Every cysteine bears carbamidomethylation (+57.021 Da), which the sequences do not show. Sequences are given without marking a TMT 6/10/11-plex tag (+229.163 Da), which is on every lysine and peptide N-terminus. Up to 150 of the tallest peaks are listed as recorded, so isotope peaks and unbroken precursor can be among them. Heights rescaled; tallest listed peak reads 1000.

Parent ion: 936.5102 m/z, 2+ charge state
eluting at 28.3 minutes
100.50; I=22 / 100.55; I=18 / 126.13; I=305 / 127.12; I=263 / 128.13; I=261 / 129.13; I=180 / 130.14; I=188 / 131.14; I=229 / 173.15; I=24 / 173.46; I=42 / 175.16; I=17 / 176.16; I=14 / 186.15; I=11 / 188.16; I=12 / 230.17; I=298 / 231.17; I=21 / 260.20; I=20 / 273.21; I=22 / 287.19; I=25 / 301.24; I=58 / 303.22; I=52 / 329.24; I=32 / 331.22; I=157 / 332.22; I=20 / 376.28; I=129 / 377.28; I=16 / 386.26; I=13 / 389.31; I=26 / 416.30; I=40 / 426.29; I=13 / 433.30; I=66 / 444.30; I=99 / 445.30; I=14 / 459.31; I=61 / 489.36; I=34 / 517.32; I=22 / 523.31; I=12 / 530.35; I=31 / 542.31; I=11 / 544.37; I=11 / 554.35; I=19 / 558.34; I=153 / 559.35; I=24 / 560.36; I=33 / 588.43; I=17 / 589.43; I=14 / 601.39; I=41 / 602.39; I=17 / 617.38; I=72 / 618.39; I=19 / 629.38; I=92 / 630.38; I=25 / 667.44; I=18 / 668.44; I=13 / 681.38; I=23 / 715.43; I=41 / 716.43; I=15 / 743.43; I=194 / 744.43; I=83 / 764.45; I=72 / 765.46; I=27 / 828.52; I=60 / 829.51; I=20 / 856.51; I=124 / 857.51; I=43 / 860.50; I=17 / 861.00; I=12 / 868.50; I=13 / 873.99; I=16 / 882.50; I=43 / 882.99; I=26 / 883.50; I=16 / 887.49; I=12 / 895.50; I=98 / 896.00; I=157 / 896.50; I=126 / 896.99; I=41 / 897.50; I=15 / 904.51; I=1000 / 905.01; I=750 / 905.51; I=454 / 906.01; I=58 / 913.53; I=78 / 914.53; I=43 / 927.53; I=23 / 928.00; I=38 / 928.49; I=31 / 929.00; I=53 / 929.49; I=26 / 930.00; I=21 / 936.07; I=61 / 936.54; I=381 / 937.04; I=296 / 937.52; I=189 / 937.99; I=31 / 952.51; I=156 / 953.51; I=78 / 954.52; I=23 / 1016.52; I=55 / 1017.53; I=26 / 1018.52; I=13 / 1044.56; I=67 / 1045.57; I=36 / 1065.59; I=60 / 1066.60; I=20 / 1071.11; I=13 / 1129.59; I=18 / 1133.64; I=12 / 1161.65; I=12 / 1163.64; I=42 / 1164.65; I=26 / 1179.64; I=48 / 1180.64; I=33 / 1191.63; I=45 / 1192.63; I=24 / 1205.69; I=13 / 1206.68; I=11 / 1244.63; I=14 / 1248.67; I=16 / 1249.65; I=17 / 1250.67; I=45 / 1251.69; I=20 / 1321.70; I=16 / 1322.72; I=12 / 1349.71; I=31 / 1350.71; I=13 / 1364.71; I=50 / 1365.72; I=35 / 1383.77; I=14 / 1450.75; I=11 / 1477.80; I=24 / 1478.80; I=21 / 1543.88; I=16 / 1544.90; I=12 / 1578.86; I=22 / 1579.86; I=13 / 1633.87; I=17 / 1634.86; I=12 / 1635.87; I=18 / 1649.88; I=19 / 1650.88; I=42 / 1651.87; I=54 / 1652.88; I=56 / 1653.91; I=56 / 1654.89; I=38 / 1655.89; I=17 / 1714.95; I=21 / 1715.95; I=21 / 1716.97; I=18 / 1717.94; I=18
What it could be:
1. TINANIGMFGTM[Oxidation]K (0.99)
Mods: oxidation on M12
Theoretical neutral mass: 1871.0051 Da
Error: +0.4 ppm
Explained intensity: 71%
Bonds covered: 12 of 12
Source protein: ATP synthase subunit b, chloroplastic (atpF, P56759)
Location: 168-180
Species: Arabidopsis thaliana
Order not fixed by the main ion series: none
Assignments:
* 376.28 = y1
* 523.31 = y2
* 681.38 = y4
* 1016.52 = y7
* 1129.59 = y8
* 331.22 = b1
* 444.30 = b2
* 558.34 = b3
* 629.38 = b4
* 743.43 = b5
* 856.51 = b6
* 913.53 = b7
* 1044.56 = b8
* 1191.63 = b9
* 1248.67 = b10
* 1349.71 = b11
* 459.31 = y2-CH4SO
* 560.36 = y3-CH4SO
* 617.38 = y4-CH4SO
* 764.45 = y5-CH4SO
* 952.51 = y7-CH4SO
* 1065.59 = y8-CH4SO
* 1179.64 = y9-CH4SO
* 1250.67 = y10-CH4SO
* 1364.71 = y11-CH4SO
* 1477.80 = y12-CH4SO
* 426.29 = b2-H2O
* 303.22 = a1
* 416.30 = a2
* 530.35 = a3
* 601.39 = a4
* 715.43 = a5
* 828.52 = a6
* 1163.64 = a9
* 904.51 = precursor-CH4SO(2+)
* 928.00 = precursor-NH3(2+)
* 230.17 = cleaved tag
* 126.13 = reporter ion
* 127.12 = reporter ion
* 128.13 = reporter ion
* 129.13 = reporter ion
* 130.14 = reporter ion
* 131.14 = reporter ion
* 231.17 = cleaved tag M+1
* 332.22 = b1 M+1
* 377.28 = y1 M+1
* 445.30 = b2 M+1
* 559.35 = b3 M+1
* 602.39 = a4 M+1
* 618.39 = y4-CH4SO M+1
* 630.38 = b4 M+1
* 716.43 = a5 M+1
* 744.43 = b5 M+1
* 765.46 = y5-CH4SO M+1
* 857.51 = b6 M+1
* 905.01 = precursor-CH4SO(2+) M+1
* 905.51 = precursor-CH4SO(2+) M+2
* 906.01 = precursor-CH4SO(2+) M+3
* 914.53 = b7 M+1
* 928.49 = precursor-NH3(2+) M+1
* 929.00 = precursor-NH3(2+) M+2
* 929.49 = precursor-NH3(2+) M+3
* 953.51 = y7-CH4SO M+1
* 954.52 = y7-CH4SO M+2
* 1045.57 = b8 M+1
* 1164.65 = a9 M+1
* 1180.64 = y9-CH4SO M+1
* 1192.63 = b9 M+1
* 1350.71 = b11 M+1
* 1365.72 = y11-CH4SO M+1
* 1478.80 = y12-CH4SO M+1

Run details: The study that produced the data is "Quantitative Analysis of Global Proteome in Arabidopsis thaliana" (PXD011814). Sample organism: Arabidopsis thaliana. Quantitative proteomics of Arabidopsis thaliana seedlings comparing the gr1 mutant with wild type. Samples were TMT 6-plex labelled, pooled and fractionated by high pH reverse-phase HPLC, so each run is one fraction of the mixed sample. The sample: material: seedling. Digestion protease: trypsin. How were the spectra acquired? On Q Exactive, using HCD.